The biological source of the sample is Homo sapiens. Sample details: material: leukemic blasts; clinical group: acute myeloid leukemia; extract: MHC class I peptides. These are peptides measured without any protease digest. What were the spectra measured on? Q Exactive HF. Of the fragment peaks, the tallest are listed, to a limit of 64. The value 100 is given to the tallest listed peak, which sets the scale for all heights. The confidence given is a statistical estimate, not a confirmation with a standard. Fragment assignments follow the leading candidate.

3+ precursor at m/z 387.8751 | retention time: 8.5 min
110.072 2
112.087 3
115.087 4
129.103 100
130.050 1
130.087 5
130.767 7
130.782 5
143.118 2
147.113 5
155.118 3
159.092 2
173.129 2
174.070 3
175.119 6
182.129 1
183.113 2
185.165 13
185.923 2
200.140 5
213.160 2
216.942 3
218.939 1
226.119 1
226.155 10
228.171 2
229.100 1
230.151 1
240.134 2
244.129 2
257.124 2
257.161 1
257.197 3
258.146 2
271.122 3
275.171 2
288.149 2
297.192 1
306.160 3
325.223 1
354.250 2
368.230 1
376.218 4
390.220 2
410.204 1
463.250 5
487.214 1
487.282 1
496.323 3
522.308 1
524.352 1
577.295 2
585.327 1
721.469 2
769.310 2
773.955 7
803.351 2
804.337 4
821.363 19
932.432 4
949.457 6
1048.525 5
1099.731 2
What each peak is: 147.113 = y1+ +K, 275.171 = y2+ +Q, 376.218 = y3+ +T, 463.250 = y4+ +S, 577.295 = y5+ +N, 821.363 = y7+ +DE, 949.457 = y8+ +K, 1048.525 = y9+ +V, 213.160 = b2+ +LV, 585.327 = b5+ +KDE, 129.103 = y1-H2O+, 130.087 = y1-NH3+, 257.161 = y2-H2O+, 258.146 = y2-NH3+, 803.351 = y7-H2O+, 804.337 = y7-NH3+, 932.432 = y8-NH3+, 185.165 = a2+, 487.214 = int. KDEN
Peptide: LVKDENSTQK, probability 99%
Mods: none
Formula: C48H84N14O19
Monoisotopic mass: 1160.6037 Da
Share of listed intensity explained: 62%
Bond coverage: 8 of 9
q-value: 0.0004
Observed mass: 1160.603 Da